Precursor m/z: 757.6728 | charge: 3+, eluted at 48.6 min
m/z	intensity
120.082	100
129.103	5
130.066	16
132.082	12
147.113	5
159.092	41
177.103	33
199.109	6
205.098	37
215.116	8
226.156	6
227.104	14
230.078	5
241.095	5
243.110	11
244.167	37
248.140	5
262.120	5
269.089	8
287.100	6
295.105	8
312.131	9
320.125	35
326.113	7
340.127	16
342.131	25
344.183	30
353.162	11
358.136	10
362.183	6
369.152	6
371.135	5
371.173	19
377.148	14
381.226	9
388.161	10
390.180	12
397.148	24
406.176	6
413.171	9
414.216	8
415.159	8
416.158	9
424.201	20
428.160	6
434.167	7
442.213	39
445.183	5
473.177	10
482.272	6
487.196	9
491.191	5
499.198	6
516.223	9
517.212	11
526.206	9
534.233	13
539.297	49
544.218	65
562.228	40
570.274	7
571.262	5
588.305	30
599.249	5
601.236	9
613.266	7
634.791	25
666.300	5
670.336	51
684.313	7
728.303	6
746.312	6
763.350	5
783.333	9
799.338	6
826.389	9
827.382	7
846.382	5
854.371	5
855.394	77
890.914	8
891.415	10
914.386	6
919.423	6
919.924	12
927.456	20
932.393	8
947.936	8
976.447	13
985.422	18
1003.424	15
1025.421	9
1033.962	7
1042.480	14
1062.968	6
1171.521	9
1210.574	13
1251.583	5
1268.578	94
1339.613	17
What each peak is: y1 at 147.113; y2 at 244.167; y3 at 381.226; y4 at 482.272; y5 at 539.297; y6 at 670.336; y8 at 927.456; y9 at 1042.480; y10 at 1171.521; y11 at 1268.578; y11++ at 634.791; y12 at 1339.613; y13++ at 763.350; y15++ at 855.394; y16++ at 890.914; y17++ at 919.423; y18++ at 947.936; y19++ at 976.447; y20++ at 1033.962; b2 at 205.098; b3 at 320.125; b4 at 377.148; b5 at 434.167; b6 at 491.191; b7 at 562.228; b9 at 746.312; b10 at 932.393; b11 at 1003.424; y1-H2O at 129.103; y2-H2O at 226.156; y15-H2O++ at 846.382; b5-H2O at 416.158; b6-H2O at 473.177; b7-H2O at 544.218; b9-H2O at 728.303; b10-H2O at 914.386; b11-H2O at 985.422; a2 at 177.103; a5 at 406.176; a7 at 534.233; int(PE-CO) at 199.109; int(PE) at 227.104; int(GDG) at 230.078; int(GGGA) at 243.110; int(GDGG) at 287.100; int(PED) at 342.131; int(PSW-H2O) at 353.162; int(PSW) at 371.173; int(APED) at 413.171; int(APSW) at 442.213; int(PEDAW) at 599.249; F immonium at 120.082; W immonium at 159.092; y16++ isotope at 891.415; y17++ isotope at 919.924
Peptide call: FGDGGGAPSWAPEDAWMGTHPK (99%)
Modified residues: none; Molecular formula: C102H139N27O31S; Calculated mass: 2269.9851 Da; Precursor mass error: +5.0 ppm; Explained intensity: 72%; Backbone bonds with an ion: 18 of 21; Source protein: tRNA-splicing endonuclease subunit Sen15 (TSEN15, Q8WW01); Protein positions: 24-45; Species: Homo sapiens; Stretches of unproven order: F1-G2, P8-S9, A15-W16

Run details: Origin (species): Homo sapiens. Acquired with HCD fragmentation.